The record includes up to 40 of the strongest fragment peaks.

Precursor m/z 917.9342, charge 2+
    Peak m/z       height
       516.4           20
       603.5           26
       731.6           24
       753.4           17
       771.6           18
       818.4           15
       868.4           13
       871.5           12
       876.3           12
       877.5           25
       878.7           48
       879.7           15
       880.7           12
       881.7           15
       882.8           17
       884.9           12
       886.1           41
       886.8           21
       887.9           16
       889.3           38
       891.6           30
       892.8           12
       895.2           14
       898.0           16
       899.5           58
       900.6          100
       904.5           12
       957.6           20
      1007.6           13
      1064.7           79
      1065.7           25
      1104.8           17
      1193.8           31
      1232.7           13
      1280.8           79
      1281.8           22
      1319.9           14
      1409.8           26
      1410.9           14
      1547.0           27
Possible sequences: {"AQILESEGEM[Oxidation]QSNINR": "99%"}
Modified residues: oxidation on M10
Elemental formula: C73H123N23O30S
Calculated monoisotopic mass: 1833.8527 Da
Explained intensity: 53%
Backbone bonds with an ion: 11 of 15
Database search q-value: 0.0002
Measured neutral mass: 1833.854 Da
Peaks accounted for: 516.4 y4+ | 603.5 y5+ | 731.6 y6+ | 878.7 y7+ | 1007.6 y8+ | 1064.7 y9+ | 1193.8 y10+ | 1280.8 y11+ | 1409.8 y12+ | 882.8 y15++ | 771.6 b7+ | 957.6 b9+ | 1104.8 b10+ | 1232.7 b11+ | 1319.9 b12+ | 1547.0 b14+ | 879.7 y7+ iso1 | 1065.7 y9+ iso1 | 1281.8 y11+ iso1 | 1410.9 y12+ iso1

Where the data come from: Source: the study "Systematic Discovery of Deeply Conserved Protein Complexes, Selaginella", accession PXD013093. The material is from Selaginella moellendorffii. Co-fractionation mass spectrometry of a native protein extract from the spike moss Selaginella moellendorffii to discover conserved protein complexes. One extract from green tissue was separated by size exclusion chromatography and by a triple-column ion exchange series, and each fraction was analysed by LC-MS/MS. Recorded for this sample: run type: fraction series; material: green tissue; extract: native protein extract, size exclusion chromatography; fraction: SEC fraction 05. Enzymatic digestion was performed using trypsin. Measured on Orbitrap Fusion Lumos. MS2 resolution: low (0.5 m/z tolerance).